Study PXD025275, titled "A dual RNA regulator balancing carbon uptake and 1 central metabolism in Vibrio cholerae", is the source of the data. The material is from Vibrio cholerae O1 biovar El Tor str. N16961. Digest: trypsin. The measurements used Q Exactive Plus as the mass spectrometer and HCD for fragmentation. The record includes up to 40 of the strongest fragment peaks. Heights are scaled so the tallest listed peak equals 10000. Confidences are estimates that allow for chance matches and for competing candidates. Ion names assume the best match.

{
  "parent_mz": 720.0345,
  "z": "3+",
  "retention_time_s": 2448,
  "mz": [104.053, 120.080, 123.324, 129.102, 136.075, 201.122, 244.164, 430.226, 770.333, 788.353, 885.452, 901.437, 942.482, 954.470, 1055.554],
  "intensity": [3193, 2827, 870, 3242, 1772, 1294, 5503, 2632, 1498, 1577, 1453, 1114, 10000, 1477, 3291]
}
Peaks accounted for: 244.164 y2 +PK; 430.226 y4 +GE; 885.452 y8; 942.482 y9 +G; 1055.554 y10 +L; 788.353 b9; 901.437 b10 +L; 129.102 y1-18; 954.470 b11-18; 201.122 int. SL; 104.053 immonium M
Ranking:
1. PTMGGVSASLAMLGDINIGEPK	strong
Mods: none; Chemical formula: C92H156N24O31S2; Theoretical neutral mass: 2157.0810 Da; Bond coverage: 7 of 21; Protein match: Acetyl-coenzyme A carboxylase carboxyl transferase subunit beta (accD, Q9KTA3); Position in protein: 203-224; Protein's organism: Vibrio cholerae; Observed mass: 2157.082 Da; Termini: one end was not made by the enzyme